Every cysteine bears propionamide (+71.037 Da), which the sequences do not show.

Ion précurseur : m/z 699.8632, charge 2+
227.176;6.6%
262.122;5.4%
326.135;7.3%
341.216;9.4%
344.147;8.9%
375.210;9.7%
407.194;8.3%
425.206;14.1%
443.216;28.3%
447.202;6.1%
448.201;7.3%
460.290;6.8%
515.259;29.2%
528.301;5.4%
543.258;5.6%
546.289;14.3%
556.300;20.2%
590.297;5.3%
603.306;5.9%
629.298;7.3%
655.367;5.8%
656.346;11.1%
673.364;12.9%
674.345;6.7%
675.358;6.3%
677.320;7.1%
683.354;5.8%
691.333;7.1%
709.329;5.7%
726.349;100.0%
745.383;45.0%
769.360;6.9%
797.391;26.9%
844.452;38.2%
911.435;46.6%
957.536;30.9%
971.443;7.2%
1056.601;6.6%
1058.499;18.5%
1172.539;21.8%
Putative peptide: LINFNAPNPQDR
Match confidence: 0.99
Other contenders: nothing close
PTMs: none
Calculated mass: 1397.7052 Da
Precursor mass error: +4.8 ppm
Share of listed intensity explained: 49%
Bonds covered: 7 of 11
From protein: IQ motif and SEC7 domain-containing protein 1 (IQSEC1, Q6DN90)
Protein positions: 839-850
Precursor neutral mass: 1397.712 Da
Termini: one end was not made by the enzyme
Peak labels:
227.176: b2
341.216: b3
515.259: y4
629.298: y5
655.367: b6-H2O
656.346: b6-NH3
673.364: b6
691.333: precursor-NH3^2
709.329: y6-NH3
726.349: y6
797.391: y7
911.435: y8
1058.499: y9
1172.539: y10

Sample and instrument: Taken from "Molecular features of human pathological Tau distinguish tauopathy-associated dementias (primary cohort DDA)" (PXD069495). Organism(s): Homo sapiens. Experimental condition: material: cerebral cortex; clinical group: Alzheimer disease; extract: sarkosyl-insoluble fraction. Proteins were subjected to digestion with trypsin. Instrument used: timsTOF Pro.